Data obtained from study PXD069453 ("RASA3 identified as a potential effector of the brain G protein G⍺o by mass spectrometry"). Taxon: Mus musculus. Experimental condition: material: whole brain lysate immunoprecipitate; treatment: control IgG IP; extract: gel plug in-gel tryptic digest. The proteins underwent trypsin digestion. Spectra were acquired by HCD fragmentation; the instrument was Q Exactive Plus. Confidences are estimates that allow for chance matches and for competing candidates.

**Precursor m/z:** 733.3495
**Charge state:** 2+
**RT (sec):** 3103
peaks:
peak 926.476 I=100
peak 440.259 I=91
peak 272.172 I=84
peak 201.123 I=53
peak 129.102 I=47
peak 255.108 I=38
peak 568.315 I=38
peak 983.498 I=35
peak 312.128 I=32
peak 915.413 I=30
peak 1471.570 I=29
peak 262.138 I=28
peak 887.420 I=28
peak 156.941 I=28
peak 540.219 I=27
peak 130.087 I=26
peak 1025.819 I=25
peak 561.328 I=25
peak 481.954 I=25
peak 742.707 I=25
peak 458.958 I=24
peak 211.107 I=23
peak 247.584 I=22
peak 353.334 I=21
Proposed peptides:
* (+26.02)-GGGGGGGGGPGGFQPAPR	low, 40%
* another sequence or form	low, 60%
Measured neutral mass: 1464.684 Da
What each peak is:
* 255.108 = b4+
* 272.172 = y2+
* 312.128 = b5+
* 440.259 = y4+
* 540.219 = b9+
* 568.315 = y5+
* 926.476 = y9+
* 983.498 = y10+